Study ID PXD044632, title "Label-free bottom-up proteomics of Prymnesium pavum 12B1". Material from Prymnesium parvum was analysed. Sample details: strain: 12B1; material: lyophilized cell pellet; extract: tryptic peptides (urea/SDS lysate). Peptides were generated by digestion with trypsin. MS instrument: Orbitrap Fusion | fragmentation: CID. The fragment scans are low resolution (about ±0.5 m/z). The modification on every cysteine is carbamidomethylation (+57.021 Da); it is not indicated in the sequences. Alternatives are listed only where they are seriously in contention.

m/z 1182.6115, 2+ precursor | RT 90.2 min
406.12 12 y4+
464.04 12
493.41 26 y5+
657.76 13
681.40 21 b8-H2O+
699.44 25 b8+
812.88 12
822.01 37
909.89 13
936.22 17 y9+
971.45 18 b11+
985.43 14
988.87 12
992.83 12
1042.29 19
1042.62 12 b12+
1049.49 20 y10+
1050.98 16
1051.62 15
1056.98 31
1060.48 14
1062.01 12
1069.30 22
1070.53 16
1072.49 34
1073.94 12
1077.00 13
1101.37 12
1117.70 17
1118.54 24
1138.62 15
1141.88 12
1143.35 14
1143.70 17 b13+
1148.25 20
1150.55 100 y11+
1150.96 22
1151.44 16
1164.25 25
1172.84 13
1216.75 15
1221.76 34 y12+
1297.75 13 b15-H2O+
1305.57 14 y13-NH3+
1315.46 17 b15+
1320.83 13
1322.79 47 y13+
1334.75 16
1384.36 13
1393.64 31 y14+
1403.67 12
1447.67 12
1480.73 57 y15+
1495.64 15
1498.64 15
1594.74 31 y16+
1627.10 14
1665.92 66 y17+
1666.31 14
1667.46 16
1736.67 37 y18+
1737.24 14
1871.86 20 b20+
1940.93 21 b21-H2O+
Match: IITASAAAANSATATLNSELSTSAK (near certain, 99%)
Modifications: none
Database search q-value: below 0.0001
Protein's organism: Prymnesium parvum
Neutral mass: 2363.208 Da
Residues the ladder does not order: I1-A7, N17-L20, T22-K25